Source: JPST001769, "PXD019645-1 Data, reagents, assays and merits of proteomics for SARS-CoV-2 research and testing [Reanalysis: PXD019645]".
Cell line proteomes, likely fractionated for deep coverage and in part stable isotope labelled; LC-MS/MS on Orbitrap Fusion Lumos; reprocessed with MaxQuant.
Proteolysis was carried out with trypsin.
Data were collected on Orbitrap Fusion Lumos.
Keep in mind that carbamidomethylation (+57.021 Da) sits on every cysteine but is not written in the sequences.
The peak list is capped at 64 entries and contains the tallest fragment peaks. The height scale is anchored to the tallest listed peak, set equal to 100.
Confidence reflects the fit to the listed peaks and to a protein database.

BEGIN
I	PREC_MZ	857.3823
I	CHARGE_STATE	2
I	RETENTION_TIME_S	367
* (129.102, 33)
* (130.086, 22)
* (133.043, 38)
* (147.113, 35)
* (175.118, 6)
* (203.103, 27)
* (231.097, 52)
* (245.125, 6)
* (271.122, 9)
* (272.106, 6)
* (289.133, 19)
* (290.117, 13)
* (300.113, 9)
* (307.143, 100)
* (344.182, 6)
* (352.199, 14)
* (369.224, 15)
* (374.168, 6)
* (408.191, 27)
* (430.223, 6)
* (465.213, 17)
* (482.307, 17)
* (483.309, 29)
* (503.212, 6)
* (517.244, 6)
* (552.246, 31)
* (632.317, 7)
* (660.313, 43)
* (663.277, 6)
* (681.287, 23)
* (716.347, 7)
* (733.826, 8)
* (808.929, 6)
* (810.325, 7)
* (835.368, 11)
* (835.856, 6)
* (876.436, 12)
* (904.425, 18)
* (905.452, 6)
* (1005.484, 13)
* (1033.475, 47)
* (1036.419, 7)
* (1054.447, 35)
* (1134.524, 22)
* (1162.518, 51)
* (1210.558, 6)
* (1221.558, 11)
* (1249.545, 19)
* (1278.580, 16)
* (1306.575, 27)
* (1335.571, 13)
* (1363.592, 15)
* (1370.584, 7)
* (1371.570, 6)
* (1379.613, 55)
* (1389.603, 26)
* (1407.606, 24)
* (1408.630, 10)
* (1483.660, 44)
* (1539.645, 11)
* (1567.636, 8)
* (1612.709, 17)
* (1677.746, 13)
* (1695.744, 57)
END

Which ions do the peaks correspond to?
147.113 → y1 +K
307.143 → y2 +C
408.191 → y3 +T
465.213 → y4 +G
552.246 → y5 +S
681.287 → y6 +E
810.325 → y7 +E
1054.447 → y9 +PF
1210.558 → y10 +R
1370.584 → y11 +C
1483.660 → y12 +L
1612.709 → y13 +E
231.097 → b2 +TE
344.182 → b3 +L
660.313 → b5 +CR
904.425 → b7 +PF
1033.475 → b8 +E
517.244 → b8(2+)
1162.518 → b9 +E
1249.545 → b10 +S
1306.575 → b11 +G
1407.606 → b12 +T
1567.636 → b13 +C
129.102 → y1-H2O
130.086 → y1-NH3
289.133 → y2-H2O
290.117 → y2-NH3
663.277 → y6-H2O
733.826 → y12-NH3(2+)
1389.603 → b12-H2O
203.103 → a2
632.317 → a5
876.436 → a7
1005.484 → a8
1134.524 → a9
1221.558 → a10
1278.580 → a11
1539.645 → a13
374.168 → internal PFE
430.223 → internal LCR
503.212 → internal PFEE
133.043 → imm C(cam)

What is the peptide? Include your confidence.
TELCRPFEESGTCK
Certainty: 99%

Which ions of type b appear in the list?
b2, b3, b5, b7, b8, b9, b10, b11, b12 and b13.

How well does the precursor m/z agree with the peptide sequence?
Computed m/z 857.3822, giving +0.1 ppm error.

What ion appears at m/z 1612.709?
The ion y13 gives the peak at m/z 1612.709; it corresponds to the last 13 residues (ELCRPFEESGTCK), charge 1+.